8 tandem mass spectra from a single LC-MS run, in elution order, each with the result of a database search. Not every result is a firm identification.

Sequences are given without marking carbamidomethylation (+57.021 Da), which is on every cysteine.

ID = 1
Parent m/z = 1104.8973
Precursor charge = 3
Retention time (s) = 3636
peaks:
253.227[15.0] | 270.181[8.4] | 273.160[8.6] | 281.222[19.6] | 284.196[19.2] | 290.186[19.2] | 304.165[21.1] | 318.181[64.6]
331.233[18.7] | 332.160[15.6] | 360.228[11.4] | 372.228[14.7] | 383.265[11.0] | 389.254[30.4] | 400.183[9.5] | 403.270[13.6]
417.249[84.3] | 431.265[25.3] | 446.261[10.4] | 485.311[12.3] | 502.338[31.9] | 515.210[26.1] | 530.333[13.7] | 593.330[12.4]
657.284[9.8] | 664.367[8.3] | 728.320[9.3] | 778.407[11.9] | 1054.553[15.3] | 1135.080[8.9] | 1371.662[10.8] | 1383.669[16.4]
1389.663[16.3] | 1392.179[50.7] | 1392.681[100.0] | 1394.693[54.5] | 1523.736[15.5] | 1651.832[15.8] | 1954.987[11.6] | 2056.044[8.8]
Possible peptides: unknown

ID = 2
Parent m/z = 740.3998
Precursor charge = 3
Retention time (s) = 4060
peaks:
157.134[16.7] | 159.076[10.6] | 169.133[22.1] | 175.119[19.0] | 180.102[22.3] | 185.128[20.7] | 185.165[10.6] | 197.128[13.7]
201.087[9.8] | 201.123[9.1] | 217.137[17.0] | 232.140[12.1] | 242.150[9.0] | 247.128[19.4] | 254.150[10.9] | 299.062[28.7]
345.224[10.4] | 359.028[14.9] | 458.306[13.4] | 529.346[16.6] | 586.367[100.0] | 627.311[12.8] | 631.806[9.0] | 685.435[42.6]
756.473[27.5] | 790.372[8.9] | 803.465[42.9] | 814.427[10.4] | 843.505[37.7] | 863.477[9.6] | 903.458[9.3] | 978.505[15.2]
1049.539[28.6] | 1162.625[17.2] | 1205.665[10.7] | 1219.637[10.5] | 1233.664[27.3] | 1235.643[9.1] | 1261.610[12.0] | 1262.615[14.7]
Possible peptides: not identified

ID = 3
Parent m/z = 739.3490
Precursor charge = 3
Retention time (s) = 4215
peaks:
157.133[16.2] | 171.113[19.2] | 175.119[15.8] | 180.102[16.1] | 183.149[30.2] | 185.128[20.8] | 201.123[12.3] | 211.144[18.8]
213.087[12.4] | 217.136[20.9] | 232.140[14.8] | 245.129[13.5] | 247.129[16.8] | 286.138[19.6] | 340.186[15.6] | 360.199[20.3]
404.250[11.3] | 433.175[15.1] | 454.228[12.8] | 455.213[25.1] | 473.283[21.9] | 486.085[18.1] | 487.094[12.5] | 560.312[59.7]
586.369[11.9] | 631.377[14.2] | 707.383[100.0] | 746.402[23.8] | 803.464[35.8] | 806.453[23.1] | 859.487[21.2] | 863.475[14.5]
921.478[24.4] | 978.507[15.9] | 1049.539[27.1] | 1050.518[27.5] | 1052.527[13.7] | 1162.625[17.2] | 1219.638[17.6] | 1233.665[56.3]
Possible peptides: not identified

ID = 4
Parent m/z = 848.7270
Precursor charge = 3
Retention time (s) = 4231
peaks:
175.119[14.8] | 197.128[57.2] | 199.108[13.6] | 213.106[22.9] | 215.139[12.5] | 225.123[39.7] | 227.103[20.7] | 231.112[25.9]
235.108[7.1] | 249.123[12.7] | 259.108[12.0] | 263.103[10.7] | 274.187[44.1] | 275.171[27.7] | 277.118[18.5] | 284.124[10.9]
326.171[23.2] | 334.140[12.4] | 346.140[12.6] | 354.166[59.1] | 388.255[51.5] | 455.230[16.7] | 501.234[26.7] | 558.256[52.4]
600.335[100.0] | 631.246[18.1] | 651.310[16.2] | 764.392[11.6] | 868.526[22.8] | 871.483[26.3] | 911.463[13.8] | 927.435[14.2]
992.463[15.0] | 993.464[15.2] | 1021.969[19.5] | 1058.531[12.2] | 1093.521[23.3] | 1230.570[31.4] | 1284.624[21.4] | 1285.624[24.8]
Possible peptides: no peptide assigned

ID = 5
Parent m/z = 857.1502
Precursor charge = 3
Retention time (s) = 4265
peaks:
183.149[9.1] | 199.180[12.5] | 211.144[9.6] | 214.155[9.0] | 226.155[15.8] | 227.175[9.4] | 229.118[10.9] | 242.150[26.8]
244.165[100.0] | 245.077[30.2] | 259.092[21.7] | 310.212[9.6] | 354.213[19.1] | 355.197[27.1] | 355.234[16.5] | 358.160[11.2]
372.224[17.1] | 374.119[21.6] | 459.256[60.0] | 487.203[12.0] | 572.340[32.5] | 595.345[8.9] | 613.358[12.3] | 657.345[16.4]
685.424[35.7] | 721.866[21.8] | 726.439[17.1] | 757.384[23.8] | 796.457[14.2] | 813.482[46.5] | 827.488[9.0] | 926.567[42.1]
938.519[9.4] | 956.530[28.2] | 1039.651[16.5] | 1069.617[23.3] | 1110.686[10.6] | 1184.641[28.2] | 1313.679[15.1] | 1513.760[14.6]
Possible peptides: no confident match

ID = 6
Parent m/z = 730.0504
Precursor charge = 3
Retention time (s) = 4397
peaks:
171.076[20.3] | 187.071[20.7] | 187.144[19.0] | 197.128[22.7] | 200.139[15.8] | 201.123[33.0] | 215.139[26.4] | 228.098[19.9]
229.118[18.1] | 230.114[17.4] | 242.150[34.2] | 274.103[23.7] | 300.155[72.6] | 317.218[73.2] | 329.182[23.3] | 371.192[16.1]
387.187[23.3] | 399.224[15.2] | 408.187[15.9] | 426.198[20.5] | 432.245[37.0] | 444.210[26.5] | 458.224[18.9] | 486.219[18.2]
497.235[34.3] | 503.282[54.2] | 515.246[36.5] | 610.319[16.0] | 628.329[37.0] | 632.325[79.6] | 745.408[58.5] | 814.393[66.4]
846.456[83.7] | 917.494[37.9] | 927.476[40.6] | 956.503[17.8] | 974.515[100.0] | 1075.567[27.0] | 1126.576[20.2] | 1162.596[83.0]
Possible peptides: none found

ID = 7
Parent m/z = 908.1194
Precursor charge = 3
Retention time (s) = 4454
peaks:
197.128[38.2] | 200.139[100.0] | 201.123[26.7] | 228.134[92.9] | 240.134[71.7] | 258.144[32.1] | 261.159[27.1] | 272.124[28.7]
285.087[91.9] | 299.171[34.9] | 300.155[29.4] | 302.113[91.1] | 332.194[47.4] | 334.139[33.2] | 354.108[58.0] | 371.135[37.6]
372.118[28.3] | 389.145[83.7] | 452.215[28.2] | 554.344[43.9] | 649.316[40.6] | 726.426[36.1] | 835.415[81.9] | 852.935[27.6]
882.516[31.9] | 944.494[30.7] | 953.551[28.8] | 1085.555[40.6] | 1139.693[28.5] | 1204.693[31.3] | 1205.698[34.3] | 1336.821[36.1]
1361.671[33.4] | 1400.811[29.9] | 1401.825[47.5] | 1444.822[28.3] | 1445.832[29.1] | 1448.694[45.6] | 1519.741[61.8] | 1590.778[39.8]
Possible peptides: not identified

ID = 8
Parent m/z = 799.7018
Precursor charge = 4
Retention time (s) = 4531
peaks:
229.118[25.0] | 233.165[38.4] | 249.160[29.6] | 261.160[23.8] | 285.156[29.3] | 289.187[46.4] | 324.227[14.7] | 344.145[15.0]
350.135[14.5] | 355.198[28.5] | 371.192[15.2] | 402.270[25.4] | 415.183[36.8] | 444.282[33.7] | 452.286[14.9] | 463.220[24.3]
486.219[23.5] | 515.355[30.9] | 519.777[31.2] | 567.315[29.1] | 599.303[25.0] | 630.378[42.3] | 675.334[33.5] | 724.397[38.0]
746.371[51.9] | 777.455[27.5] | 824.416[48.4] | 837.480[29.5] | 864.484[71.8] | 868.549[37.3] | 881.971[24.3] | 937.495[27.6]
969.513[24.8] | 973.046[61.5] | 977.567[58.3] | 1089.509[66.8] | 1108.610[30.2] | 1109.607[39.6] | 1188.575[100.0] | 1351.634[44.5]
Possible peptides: unidentified

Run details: The sample analysed here came from Aliivibrio salmonicida LFI1238. Conditions of this sample: strain: LFI1238; medium: minimal medium with 1% beta-chitin as sole carbon source; time: mid-exponential phase. Peptides were produced with trypsin as the protease. The instrument was Q Exactive, and the fragmentation method was HCD.